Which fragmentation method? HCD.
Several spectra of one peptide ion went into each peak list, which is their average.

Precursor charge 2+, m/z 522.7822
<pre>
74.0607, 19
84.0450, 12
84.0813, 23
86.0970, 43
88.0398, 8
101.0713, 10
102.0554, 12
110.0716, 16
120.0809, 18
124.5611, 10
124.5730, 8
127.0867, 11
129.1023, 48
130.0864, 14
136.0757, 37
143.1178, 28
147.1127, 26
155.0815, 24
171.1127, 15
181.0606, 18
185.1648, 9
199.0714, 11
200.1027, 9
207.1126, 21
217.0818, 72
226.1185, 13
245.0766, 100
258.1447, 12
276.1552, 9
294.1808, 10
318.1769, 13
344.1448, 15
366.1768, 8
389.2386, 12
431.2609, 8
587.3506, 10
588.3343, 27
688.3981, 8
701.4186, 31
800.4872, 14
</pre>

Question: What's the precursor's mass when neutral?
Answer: First m/z − 1.00728, then × 2: 1043.550 Da.

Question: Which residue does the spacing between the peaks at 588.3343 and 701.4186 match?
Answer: The residue matching the gap of 113.0843 is leucine or isoleucine (L/I), residue mass 113.0841.

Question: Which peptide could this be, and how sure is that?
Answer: DEVLAQLEK
Estimated confidence: 99%

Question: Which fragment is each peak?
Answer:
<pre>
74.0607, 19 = ?
84.0450, 12 = Imm-E-H2O
84.0813, 23 = Imm-K-NH3
86.0970, 43 = Imm-L/I
88.0398, 8 = a1
101.0713, 10 = Imm-Q
102.0554, 12 = Imm-E
110.0716, 16 = ?
120.0809, 18 = ?
124.5611, 10 = ?
124.5730, 8 = ?
127.0867, 11 = ?
129.1023, 48 = y1-H2O
130.0864, 14 = y1-NH3
136.0757, 37 = ?
143.1178, 28 = ?
147.1127, 26 = y1
155.0815, 24 = ?
171.1127, 15 = ?
181.0606, 18 = ?
185.1648, 9 = ?
199.0714, 11 = ?
200.1027, 9 = internal-AQ
207.1126, 21 = ?
217.0818, 72 = a2
226.1185, 13 = ?
245.0766, 100 = b2
258.1447, 12 = y2-H2O
276.1552, 9 = y2
294.1808, 10 = ?
318.1769, 13 = ?
344.1448, 15 = b3
366.1768, 8 = ?
389.2386, 12 = y3
431.2609, 8 = ?
587.3506, 10 = ?
588.3343, 27 = y5
688.3981, 8 = ?
701.4186, 31 = y6
800.4872, 14 = y7
</pre>

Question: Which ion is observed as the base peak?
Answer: What appears at m/z 245.0766 is b2, namely the first 2 residues (DE), charge 1+.

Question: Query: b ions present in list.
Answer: b2 and b3.

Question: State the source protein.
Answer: DNA replication terminus site-binding protein (tus, P16525), residues 184 to 192.

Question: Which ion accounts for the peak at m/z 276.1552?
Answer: The ion y2 gives the peak at m/z 276.1552; it corresponds to the last 2 residues (EK), charge 1+.